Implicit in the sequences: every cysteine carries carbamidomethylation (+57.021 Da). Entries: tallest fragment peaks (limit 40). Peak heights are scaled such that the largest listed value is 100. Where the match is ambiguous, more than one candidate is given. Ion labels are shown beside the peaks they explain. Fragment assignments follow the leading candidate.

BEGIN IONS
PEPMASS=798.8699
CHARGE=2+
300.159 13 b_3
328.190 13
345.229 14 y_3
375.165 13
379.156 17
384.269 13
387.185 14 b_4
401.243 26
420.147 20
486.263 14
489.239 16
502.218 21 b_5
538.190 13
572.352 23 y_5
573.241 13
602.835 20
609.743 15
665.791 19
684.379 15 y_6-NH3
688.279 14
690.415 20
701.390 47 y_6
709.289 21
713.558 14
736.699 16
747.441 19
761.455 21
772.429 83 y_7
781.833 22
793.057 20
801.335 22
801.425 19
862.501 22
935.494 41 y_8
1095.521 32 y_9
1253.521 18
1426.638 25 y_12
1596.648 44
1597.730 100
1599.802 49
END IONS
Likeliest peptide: AVESDCYAEQVVAR
Match confidence: confident
Runners-up: -
Chemical formula: C66H105N19O25S
Precursor error: +0.2 ppm
Explained intensity: 33%
Bond coverage: 9 of 13
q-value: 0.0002
Taxon: Homo sapiens
Order not fixed by the main ion series: A1-V2, Q10-V11, V12-R14

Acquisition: Species sampled: Homo sapiens. enzyme=trypsin. Source instrument: timsTOF Pro. The peak lists were processed by MaxQuant, which moves fragments of known charge to their 1+ m/z.